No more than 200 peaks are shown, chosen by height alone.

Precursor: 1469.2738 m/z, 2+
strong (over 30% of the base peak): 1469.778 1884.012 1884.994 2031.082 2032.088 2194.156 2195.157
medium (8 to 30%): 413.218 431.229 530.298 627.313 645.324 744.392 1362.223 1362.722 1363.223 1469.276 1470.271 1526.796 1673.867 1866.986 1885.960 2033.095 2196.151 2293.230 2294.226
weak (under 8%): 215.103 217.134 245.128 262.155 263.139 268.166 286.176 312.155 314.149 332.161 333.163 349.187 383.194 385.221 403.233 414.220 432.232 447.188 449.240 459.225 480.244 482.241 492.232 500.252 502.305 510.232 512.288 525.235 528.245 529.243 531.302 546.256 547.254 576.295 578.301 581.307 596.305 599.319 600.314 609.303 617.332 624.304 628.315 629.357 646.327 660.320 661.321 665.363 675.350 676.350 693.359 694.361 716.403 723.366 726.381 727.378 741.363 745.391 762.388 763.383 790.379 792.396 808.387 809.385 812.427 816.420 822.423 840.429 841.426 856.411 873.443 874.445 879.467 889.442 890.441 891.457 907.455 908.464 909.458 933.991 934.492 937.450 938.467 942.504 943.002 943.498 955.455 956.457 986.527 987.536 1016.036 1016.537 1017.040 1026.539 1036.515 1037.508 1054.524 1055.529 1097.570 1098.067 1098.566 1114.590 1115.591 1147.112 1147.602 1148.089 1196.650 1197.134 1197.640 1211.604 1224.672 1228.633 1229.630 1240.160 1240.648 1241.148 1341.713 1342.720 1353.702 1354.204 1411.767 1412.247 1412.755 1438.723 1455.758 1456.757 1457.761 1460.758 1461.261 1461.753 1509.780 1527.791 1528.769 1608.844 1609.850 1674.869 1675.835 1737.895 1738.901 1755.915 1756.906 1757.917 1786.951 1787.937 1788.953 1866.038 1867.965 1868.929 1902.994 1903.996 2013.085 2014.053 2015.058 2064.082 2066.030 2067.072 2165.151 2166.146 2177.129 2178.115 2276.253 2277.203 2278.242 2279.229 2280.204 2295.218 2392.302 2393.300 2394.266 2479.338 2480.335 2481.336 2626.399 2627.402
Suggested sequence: DVPFSVVYFPLFANLNQLGRPASEEK
P(correct): 0.99
Runners-up: -
Modifications: none
Calculated monoisotopic mass: 2936.5072 Da
Explained intensity: 68%
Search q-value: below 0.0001
Organism: Homo sapiens
Assigned peaks: 492.23: y4+, 660.32: y6+, 816.42: y7+, 873.44: y8+, 986.53: y9+, 1114.59: y10+, 1228.63: y11+, 1341.71: y12+, 1455.76: y13+, 1526.80: y14+, 1673.87: y15+, 1786.95: y16+, 1884.01: y17+, 942.50: y17++, 2031.08: y18+, 1016.04: y18++, 2194.16: y19+, 1097.57: y19++, 2293.23: y20+, 1147.11: y20++, 2392.30: y21+, 1196.65: y21++, 2479.34: y22+, 1240.16: y22++, 2626.40: y23+, 1362.22: y24++, 1411.77: y25++, 215.10: b2+, 312.16: b3+, 459.23: b4+, 546.26: b5+, 645.32: b6+, 744.39: b7+, 907.46: b8+, 1054.52: b9+, 2278.24: b20+, 856.41: y8-NH3+, 1211.60: y11-NH3+, 1438.72: y13-NH3+, 1509.78: y14-NH3+, 1866.99: y17-NH3+, 933.99: y17-NH3++, 2013.09: y18-H2O+, 2014.05: y18-NH3+, 2177.13: y19-NH3+, 1353.70: y24-NH3++, 528.25: b5-H2O+, 627.31: b6-H2O+, 726.38: b7-H2O+, 889.44: b8-H2O+, 1036.52: b9-H2O+, 431.23: a4+, 617.33: a6+, 716.40: a7+, 879.47: a8+, 1026.54: a9+, 1460.76: precursor-NH3++, 217.13: internal-PF-CO, 245.13: internal-PF, 263.14: internal-VY, 268.17: internal-SVV-H2O, 286.18: internal-SVV, 314.15: internal-PFS-H2O, 332.16: internal-PFS, 413.22: internal-ANLN, 449.24: internal-SVVY, 530.30: internal-PFSVV, 693.36: internal-PFSVVY, 333.16: internal-PFS iso1, 414.22: internal-ANLN iso1, 432.23: a4+ iso1, 531.30: internal-PFSVV iso1, 547.25: b5+ iso1, 628.32: b6-H2O+ iso1, 646.33: b6+ iso1, 661.32: y6+ iso1, 694.36: internal-PFSVVY iso1, 727.38: b7-H2O+ iso1, 745.39: b7+ iso1, 874.45: y8+ iso1, 890.44: b8-H2O+ iso1, 908.46: b8+ iso1, 934.49: y17-NH3++ iso1, 943.00: y17++ iso1, 943.50: y17++ iso2, 987.54: y9+ iso1, 1016.54: y18++ iso1, 1017.04: y18++ iso2, 1055.53: b9+ iso1, 1098.07: y19++ iso1, 1098.57: y19++ iso2, 1115.59: y10+ iso1, 1229.63: y11+ iso1, 1342.72: y12+ iso1, 1354.20: y24-NH3++ iso1, 1362.72: y24++ iso1, 1363.22: y24++ iso2, 1456.76: y13+ iso1, 1457.76: y13+ iso2, 1461.26: precursor-NH3++ iso1, 1461.75: precursor-NH3++ iso2, 1527.79: y14+ iso1, 1674.87: y15+ iso1, 2015.06: y18-NH3+ iso1, 2032.09: y18+ iso1, 2033.10: y18+ iso2, 2178.12: y19-NH3+ iso1, 2195.16: y19+ iso1, 2196.15: y19+ iso2, 2279.23: b20+ iso1, 2294.23: y20+ iso1, 2295.22: y20+ iso2, 2393.30: y21+ iso1, 2480.34: y22+ iso1, 2481.34: y22+ iso2, 2627.40: y23+ iso1

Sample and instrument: The sample comes from Homo sapiens. Experimental condition: material: cells; extract: anti-Flag immunoprecipitation. Digestion of the proteins employed trypsin. MS/MS on Q Exactive HF, fragmentation by HCD.